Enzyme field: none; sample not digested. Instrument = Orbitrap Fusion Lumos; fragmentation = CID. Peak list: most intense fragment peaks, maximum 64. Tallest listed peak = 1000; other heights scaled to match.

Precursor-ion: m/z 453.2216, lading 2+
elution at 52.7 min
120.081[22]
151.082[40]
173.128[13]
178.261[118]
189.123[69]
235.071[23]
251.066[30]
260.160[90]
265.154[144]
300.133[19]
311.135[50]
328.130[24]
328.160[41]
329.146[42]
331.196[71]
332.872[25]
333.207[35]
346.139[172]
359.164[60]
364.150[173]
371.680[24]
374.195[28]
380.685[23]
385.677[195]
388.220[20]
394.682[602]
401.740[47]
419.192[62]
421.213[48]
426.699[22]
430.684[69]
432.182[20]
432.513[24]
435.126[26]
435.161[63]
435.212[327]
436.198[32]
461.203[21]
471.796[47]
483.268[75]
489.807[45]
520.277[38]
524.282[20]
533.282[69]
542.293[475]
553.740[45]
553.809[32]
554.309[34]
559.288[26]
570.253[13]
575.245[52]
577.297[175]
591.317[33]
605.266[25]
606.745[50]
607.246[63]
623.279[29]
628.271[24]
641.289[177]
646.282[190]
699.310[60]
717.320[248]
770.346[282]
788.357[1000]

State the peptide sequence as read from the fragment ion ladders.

The precursor sits at m/z 453.2216 with charge 2+, so the neutral mass is 904.429 Da.

y ions, from the C-terminus, starting at water plus a proton (19.018):
y2 189.123: +170.105 = tentatively A + V, or G + L/I, order unknown
y3 260.160: +71.037 = A
y4 331.196: +71.036 = A
y5 388.220: +57.024 = G
y7 542.293: +154.073 = tentatively G + P, order unknown
Beyond the last y ion, up to the whole peptide (MH+): 363.14 = an unresolved gap

b series, N-terminal residue first, counted from a proton (1.007):
b? 364.150: +363.143 = an unresolved gap
b? 461.203: +97.053 = P
b? 575.245: +114.042 = perhaps N, or G + G
b? 646.282: +71.037 = A
b? 717.320: +71.038 = A
b? 788.357: +71.037 = A
Subtract the last b ion from the whole peptide (MH+, less water): 99.07 = V

The complement of y 388.220 lies 57.02 from b 461.203: G

These steps get as far as <gap 363.143>PGGAAAV, leaving the gaps open.

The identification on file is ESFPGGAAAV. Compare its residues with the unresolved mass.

- ESF: calculated 363.143, observed 363.143
The whole peptide comes to 904.429 Da, against 904.429 measured.

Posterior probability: 99%
Assigned peaks: 120.081 (imm(F)), 189.123 (y2), 260.160 (y3), 331.196 (y4), 346.139 (b3-H2O), 364.150 (b3), 388.220 (y5), 461.203 (b4), 542.293 (y7), 575.245 (b6), 628.271 (b7-H2O), 646.282 (b7), 699.310 (b8-H2O), 717.320 (b8), 770.346 (b9-H2O), 788.357 (b9)